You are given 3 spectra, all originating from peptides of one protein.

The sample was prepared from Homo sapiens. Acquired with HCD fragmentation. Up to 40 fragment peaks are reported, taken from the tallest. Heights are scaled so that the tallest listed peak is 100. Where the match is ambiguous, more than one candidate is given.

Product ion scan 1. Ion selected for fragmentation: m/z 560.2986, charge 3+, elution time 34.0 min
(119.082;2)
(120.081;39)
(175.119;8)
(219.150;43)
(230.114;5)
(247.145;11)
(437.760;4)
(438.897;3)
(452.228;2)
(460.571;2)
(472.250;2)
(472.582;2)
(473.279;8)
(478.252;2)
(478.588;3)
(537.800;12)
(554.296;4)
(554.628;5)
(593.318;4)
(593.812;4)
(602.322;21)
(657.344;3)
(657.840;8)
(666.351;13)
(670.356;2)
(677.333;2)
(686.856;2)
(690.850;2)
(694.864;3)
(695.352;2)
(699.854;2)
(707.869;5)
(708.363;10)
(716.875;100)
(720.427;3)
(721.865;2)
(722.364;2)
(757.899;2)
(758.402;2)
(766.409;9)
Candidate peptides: {"FVTQEEAHGVLHRR": 0.99}
Labelled peaks: y12++ at 716.875, a2+ at 219.150, imm. F at 120.081, y10++ at 602.322, y11++ at 666.351, y9++ at 537.800, b2+ at 247.145, y12-NH3++ at 708.363, y13++ at 766.409, y11-NH3++ at 657.840, y1+ at 175.119, y8++ at 473.279, prec-NH3+++ at 554.628, y12-H2O++ at 707.869, int(TQ) at 230.114, y10-H2O++ at 593.318, y10-NH3++ at 593.812, prec-H2O+++ at 554.296, y7++ at 437.760, y11-H2O++ at 657.344, y6-NH3+ at 720.427, y12+++ 13C at 478.588, y12+++ at 478.252, y13-NH3++ 13C at 758.402, y13-NH3++ at 757.899

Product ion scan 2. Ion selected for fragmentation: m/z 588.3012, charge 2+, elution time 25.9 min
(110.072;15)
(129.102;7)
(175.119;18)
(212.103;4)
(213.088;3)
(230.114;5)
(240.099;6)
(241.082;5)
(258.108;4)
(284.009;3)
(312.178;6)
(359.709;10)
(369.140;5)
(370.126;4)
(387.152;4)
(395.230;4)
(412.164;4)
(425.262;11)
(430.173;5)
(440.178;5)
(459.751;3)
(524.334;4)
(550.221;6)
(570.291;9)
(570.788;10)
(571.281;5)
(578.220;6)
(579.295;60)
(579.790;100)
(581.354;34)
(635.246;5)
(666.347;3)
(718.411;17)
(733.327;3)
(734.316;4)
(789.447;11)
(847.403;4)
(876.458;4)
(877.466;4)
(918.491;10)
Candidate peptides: {"QEEAHGVLHR": 0.99}
Labelled peaks: prec-NH3++ at 579.790, prec-H2O++ at 579.295, y5+ at 581.354, y1+ at 175.119, y6+ at 718.411, imm. H at 110.072, y7+ at 789.447, y3+ at 425.262, y6++ at 359.709, y8+ at 918.491, y2+ at 312.178, b2-H2O+ at 240.099, b5-NH3+ at 578.220, b4-H2O+ at 440.178, b6-NH3+ at 635.246, b3-H2O+ at 369.140, b2-NH3+ at 241.082, a2+ at 230.114, y4+ at 524.334, b7-NH3+ at 734.316, b8-NH3+ at 847.403, b2+ at 258.108, b3-NH3+ at 370.126, y7++ at 395.230, b3+ at 387.152, y8++ at 459.751, b7-H2O+ at 733.327

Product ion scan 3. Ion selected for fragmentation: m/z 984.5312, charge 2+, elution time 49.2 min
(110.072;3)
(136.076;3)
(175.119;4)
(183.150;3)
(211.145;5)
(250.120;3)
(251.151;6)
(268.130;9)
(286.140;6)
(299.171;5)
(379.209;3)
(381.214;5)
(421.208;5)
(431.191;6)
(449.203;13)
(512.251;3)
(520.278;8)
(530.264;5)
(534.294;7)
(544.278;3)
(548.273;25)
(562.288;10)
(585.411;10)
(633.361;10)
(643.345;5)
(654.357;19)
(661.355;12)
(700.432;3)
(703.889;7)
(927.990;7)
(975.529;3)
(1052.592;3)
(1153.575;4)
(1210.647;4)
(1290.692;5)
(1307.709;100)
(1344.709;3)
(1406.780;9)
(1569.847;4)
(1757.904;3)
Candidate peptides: {"IPSTYVPGTTNHDIALLR": 0.99}
Labelled peaks: y12+ at 1307.709, int(PSTYV) at 548.273, y12++ at 654.357, int(PSTY) at 449.203, b6+ at 661.355, a6+ at 633.361, b5+ at 562.288, y5+ at 585.411, int(PST-H2O) at 268.130, y13+ at 1406.780, y13++ at 703.889, a5+ at 534.294, y17++ at 927.990, int(PST) at 286.140, y12-NH3+ at 1290.692, b6-H2O+ at 643.345, b4-H2O+ at 381.214, b2+ at 211.145, y14+ at 1569.847, y11+ at 1210.647, y1+ at 175.119, prec-H2O++ at 975.529, a2+ at 183.150, b5-H2O+ at 544.278, y16+ at 1757.904, y6+ at 700.432, imm. H at 110.072, y9+ at 1052.592, imm. Y at 136.076

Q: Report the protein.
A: Coagulation factor VII (F7, P08709).

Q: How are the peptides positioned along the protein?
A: FVTQEEAHGVLHRR (45-58), QEEAHGVLHR (48-57), IPSTYVPGTTNHDIALLR (290-307).

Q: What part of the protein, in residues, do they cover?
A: That is 32 of 466 residues, so 7%.